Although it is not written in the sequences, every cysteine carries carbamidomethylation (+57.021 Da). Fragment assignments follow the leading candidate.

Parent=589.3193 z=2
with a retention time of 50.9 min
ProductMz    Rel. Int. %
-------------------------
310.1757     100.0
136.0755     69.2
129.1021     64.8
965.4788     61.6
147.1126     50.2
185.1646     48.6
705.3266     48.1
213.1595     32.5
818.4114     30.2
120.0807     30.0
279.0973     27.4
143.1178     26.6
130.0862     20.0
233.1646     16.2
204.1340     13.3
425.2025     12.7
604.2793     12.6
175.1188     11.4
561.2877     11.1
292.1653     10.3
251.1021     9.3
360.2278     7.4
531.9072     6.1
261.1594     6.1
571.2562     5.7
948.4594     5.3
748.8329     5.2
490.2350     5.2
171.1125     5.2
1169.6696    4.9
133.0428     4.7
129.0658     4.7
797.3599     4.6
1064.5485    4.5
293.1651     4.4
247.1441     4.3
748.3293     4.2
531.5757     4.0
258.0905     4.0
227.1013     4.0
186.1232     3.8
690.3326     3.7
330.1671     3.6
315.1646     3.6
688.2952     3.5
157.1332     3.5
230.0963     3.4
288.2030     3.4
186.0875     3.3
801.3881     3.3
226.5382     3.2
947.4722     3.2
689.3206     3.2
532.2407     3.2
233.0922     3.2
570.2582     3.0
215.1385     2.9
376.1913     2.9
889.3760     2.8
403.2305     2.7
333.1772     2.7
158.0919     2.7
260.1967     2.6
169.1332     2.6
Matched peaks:
- y1 +R, 175.1188
- y3 +SN, 376.1913
- y4 +N, 490.2350
- y5 +N, 604.2793
- y6 +T, 705.3266
- y7 +L, 818.4114
- y8 +F, 965.4788
- y9 +V, 1064.5485
- b2 +LV, 213.1595
- b3 +F, 360.2278
- y1-NH3, 158.0919
- y6-NH3, 688.2952
- y7-NH3, 801.3881
- y8-H2O, 947.4722
- y8-NH3, 948.4594
- a2, 185.1646
- F immonium, 120.0807
Interpretation: LVFLTNNSNR
Est. probability: 99%
PTMs: none
Formula: C51H84N16O16
Theoretical neutral mass: 1176.6251 Da
Precursor mass error: -0.9 ppm
Cleavages seen: 8 of 9
Organism: Fervidobacterium pennivorans
Observed mass: 1176.624 Da
Order not fixed by the main ion series: S8-N9

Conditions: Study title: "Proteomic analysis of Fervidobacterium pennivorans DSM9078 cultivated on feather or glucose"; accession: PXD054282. The sample was taken from Fervidobacterium pennivorans DSM 9078. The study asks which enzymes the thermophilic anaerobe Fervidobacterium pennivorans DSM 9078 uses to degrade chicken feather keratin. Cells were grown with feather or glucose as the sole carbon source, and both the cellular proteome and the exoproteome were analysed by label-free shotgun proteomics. Sample details: strain: DSM 9078; genome: CP003260. Digestion: trypsin. For these measurements the instrument was Orbitrap Exploris 480.